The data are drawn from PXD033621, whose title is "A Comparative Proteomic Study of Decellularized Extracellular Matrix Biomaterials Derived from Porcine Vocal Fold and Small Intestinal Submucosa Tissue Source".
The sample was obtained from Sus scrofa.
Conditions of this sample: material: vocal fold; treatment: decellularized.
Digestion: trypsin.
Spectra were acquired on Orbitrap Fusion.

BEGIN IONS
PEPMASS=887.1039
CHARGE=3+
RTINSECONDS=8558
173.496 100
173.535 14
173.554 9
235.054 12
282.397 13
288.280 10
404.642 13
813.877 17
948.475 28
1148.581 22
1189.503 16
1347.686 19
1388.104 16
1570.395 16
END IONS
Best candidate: AFAFVTFADDQVAQSLC(cm)GEDLIIK
Estimated probability: 60%
Next best: anything else 40%
Measured neutral mass: 2658.290 Da
Fragment annotation: 948.475 (y_8), 1148.581 (y_10), 1347.686 (y_12)